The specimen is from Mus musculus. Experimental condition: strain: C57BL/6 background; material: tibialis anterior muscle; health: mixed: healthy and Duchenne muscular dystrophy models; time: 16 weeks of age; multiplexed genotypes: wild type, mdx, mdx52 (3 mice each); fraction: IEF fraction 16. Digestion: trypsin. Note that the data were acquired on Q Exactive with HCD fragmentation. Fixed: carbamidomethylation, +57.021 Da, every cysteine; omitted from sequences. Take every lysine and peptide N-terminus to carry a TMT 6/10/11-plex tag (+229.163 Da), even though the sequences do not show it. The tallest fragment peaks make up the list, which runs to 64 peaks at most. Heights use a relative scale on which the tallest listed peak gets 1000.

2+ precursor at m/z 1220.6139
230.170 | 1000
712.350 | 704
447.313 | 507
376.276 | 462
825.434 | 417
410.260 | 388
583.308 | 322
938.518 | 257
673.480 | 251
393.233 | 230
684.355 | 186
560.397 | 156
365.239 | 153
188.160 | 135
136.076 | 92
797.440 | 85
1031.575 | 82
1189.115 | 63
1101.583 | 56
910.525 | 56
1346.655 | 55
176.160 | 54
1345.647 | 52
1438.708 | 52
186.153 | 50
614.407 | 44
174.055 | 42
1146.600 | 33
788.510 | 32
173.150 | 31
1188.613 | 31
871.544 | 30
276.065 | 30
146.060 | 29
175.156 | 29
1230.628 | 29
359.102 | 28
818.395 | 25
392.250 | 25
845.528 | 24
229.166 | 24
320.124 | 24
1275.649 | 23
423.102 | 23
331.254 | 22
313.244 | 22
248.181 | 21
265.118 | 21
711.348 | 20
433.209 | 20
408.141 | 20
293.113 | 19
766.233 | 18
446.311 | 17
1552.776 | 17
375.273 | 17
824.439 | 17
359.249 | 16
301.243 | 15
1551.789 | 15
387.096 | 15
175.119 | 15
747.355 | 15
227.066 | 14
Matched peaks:
- 376.276: y1+
- 447.313: y2+
- 560.397: y3+
- 673.480: y4+
- 788.510: y5+
- 393.233: b1+
- 583.308: b2+
- 712.350: b3+
- 825.434: b4+
- 938.518: b5+
- 1101.583: b6+
- 1230.628: b7+
- 1345.647: b8+
- 359.249: y1-NH3+
- 871.544: y6-CH4SO+
- 1031.575: y7-CH4SO+
- 1146.600: y8-CH4SO+
- 1275.649: y9-CH4SO+
- 1438.708: y10-CH4SO+
- 1551.789: y11-CH4SO+
- 365.239: a1+
- 684.355: a3+
- 797.440: a4+
- 910.525: a5+
- 1188.613: p-CH4SO++
- 265.118: internal YE-CO
- 276.065: internal DC
- 293.113: internal YE
- 320.124: internal W[Trp->Kynurenin]E
- 408.141: internal YED
- 423.102: internal DCM[Oxidation]
- 433.209: internal W[Trp->Kynurenin]EL
- 136.076: immonium Y
- 230.170: whole tag
- 1189.115: p-CH4SO++ M+1
- 1346.655: b8+ M+1
Proposed peptide: YW[Trp->Kynurenin]ELIYEDCM[Oxidation]DLIAK
Confidence: 0.90
Calculated mass: 2439.2108 Da; Explained intensity: 83%; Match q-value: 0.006; Order not shown by the fragments: C9-M10